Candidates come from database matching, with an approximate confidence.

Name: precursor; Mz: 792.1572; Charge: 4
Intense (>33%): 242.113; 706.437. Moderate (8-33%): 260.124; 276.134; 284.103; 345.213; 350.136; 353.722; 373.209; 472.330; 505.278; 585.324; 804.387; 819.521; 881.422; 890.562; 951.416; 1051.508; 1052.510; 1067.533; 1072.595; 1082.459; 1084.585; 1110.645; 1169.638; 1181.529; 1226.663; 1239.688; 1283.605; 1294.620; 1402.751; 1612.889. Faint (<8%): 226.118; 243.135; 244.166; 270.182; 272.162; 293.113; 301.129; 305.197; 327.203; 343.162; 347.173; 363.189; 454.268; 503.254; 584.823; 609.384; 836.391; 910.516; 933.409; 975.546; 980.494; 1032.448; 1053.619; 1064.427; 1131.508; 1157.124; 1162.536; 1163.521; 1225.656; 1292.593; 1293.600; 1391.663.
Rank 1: TTGIVMD(-18.01)SGDGVTHTVPIYEGYALPHAILR
Confidence: 15%
Other contenders: TTGIVMDSGD(-18.01)GVTHTVPIYEGYALPHAILR (confidence 15%); TTGIVMDS(-18.01)GDGVTHTVPIYEGYALPHAILR (confidence 5%); another sequence or form (confidence 65%)
Too few site-determining ions to place the modification firmly.
Observed mass: 3164.600 Da
Fragment matches for the first candidate:
* 242.113 = b3-H2O
* 260.124 = b3
* 270.182 = int GIV
* 272.162 = int TGI
* 293.113 = int YE
* 305.197 = y5 2+
* 345.213 = a4
* 350.136 = int YEG
* 353.722 = y6 2+
* 373.209 = b4
* 454.268 = b5-H2O
* 472.330 = y4
* 503.254 = int PIYE
* 609.384 = y5
* 706.437 = y6
* 819.521 = y7
* 890.562 = y8
* 1053.619 = y9
* 1110.645 = y10
* 1239.688 = y11
* 1402.751 = y12
* 1612.889 = y14

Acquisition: The sample is from Mus musculus. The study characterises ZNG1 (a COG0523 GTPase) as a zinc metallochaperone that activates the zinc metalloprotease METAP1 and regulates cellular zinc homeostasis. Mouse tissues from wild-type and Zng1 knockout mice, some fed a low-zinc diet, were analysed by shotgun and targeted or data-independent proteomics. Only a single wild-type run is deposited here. Experimental condition: genotype: wild type. The protein sample was treated with trypsin for digestion. Which fragmentation method? HCD.